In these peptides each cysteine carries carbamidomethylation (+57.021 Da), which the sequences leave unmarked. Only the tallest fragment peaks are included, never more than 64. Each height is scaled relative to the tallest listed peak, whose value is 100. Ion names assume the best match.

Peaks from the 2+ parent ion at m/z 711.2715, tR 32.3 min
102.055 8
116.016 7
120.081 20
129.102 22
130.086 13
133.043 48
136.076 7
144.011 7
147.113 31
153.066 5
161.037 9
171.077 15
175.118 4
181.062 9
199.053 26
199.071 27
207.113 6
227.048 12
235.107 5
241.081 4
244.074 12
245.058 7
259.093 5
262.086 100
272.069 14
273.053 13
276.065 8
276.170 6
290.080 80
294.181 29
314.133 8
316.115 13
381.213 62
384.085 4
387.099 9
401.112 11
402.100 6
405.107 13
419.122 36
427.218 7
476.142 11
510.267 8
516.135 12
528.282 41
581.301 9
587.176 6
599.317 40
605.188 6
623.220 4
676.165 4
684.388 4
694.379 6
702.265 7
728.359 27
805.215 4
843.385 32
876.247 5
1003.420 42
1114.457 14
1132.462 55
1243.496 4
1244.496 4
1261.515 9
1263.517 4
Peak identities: 147.113: y1, 294.181: y2, 381.213: y3, 528.282: y4, 599.317: y5, 728.359: y6, 843.385: y7, 1003.420: y8, 1132.462: y9, 290.080: b2, 419.122: b3, 129.102: y1-H2O, 130.086: y1-NH3, 276.170: y2-H2O, 510.267: y4-H2O, 1114.457: y9-H2O, 1243.496: y10-H2O, 272.069: b2-H2O, 401.112: b3-H2O, 676.165: b5-H2O, 805.215: b6-H2O, 876.247: b7-H2O, 133.043: a1, 262.086: a2, 702.265: prec-H2O++, 207.113: internal-FS-CO, 235.107: internal-FS, 241.081: internal-EE-H2O, 259.093: internal-EE, 276.065: internal-CD, 316.115: internal-DEA, 387.099: internal-ECD-H2O, 405.107: internal-ECD, 476.142: internal-CDEA, 102.055: immonium E, 120.081: immonium F, 1244.496: y10-H2O isotope
Candidate: CEECDEAFSFK - firm
Chemical formula: C59H84N14O23S2
Theoretical neutral mass: 1420.5275 Da
Mass error: +0.7 ppm
Intensity explained: 78%
Cleavages seen: 9 of 10
Observed mass: 1420.528 Da
Residues the ladder does not order: C1-E2

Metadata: Sample details: run type: standard. The method of fragmentation was HCD. Sample: chemically synthesised peptides.